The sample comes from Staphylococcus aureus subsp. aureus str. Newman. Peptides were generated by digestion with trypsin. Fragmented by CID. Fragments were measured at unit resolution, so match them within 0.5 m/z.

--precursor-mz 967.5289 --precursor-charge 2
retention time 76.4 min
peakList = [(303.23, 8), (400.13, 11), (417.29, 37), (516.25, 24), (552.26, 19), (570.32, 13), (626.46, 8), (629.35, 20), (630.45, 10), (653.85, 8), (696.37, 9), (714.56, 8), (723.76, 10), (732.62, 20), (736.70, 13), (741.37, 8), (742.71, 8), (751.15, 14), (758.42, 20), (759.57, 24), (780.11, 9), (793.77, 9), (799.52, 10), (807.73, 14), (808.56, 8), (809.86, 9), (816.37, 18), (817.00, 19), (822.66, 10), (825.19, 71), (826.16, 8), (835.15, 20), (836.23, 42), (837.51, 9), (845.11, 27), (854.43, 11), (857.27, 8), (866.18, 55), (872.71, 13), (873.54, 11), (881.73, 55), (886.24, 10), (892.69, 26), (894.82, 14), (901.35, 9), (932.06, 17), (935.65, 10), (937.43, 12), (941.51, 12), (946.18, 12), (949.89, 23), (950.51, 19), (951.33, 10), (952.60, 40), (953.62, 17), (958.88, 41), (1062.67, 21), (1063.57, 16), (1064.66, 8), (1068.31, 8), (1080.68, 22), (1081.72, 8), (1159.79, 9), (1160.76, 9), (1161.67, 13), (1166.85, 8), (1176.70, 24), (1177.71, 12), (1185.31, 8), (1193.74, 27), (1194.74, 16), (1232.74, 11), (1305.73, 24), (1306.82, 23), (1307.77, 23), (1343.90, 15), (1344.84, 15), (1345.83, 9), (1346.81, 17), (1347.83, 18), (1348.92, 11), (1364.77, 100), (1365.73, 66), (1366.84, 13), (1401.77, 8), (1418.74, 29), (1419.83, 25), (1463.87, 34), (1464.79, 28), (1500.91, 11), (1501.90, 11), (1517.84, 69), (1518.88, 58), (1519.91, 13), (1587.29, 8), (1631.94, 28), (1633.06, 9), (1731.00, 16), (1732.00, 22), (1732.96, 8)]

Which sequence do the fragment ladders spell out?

Precursor (2+) at m/z 967.5289: neutral mass 1933.043 Da.

For the y series, read from the C-terminus and start from water plus a proton (19.018):
y ion 303.23: +284.21 = a gap consistent with F + H, or H + M(+15.99), or K/Q + R
y ion 417.29: +114.06 = N
y ion 516.25: +98.96 = V
y ion 629.35: +113.10 = L/I
y ion 758.42: +129.07 = E
y ion 952.60: +194.18 = H(+57.02)
y ion 1080.68: +128.08 = K/Q
y ion 1193.74: +113.06 = L/I
y ion 1307.77: +114.03 = N
y ion 1364.77: +57.00 = G
y ion 1463.87: +99.10 = V
From the last y ion to the whole peptide (MH+): 470.18 = a gap that this step does not resolve

Here is the b series, read from the N-terminus and starting from a proton (1.007):
b ion 570.32: +569.31 = a gap that this step does not resolve
b ion 741.37: +171.05 = a gap consistent with G + N
b ion 1176.70: +435.33 = a gap that this step does not resolve
b ion 1305.73: +129.03 = E
b ion 1418.74: +113.01 = L/I
b ion 1517.84: +99.10 = V
b ion 1631.94: +114.10 = N
b ion 1731.00: +99.06 = V
Remaining mass between the last b ion and MH+ - H2O: 185.04 = a gap consistent with A + N, or G + K/Q

Combined: [470.18 Da]VGNL(K/Q)H(cam)ELVNV[185.04 Da]. These steps give only the mass of each gap. L is written for L/I.

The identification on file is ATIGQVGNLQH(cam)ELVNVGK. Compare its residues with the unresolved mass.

Gap 470.18 -> ATIGQ (470.249)
Gap 185.04 -> GK (185.116)
Total: 1933.038 Da calculated, 1933.043 Da from the precursor.

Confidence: 90%
Fragment matches: 303.23 y3; 417.29 y4; 516.25 y5; 629.35 y6; 758.42 y7; 952.60 y8; 1080.68 y9; 1193.74 y10; 1307.77 y11; 1364.77 y12; 1463.87 y13; 732.62 y13^2+; 825.19 y15^2+; 881.73 y16^2+; 932.06 y17^2+; 570.32 b6; 741.37 b8; 1176.70 b11; 1305.73 b12; 1418.74 b13; 1517.84 b14; 1631.94 b15; 1731.00 b16; 866.18 b16^2+; 1062.67 y9-H2O; 1346.81 y12-H2O; 837.51 b9-NH3; 1401.77 b13-NH3; 1500.91 b14-NH3; 958.88 precursor-H2O^2+; 630.45 y6 iso1; 953.62 y8 iso1; 1081.72 y9 iso1; 1177.71 b11 iso1; 1194.74 y10 iso1; 1306.82 b12 iso1; 1365.73 y12 iso1; 1419.83 b13 iso1; 1464.79 y13 iso1; 1501.90 b14-NH3 iso1; 1518.88 b14 iso1; 1633.06 b15 iso1; 1732.00 b16 iso1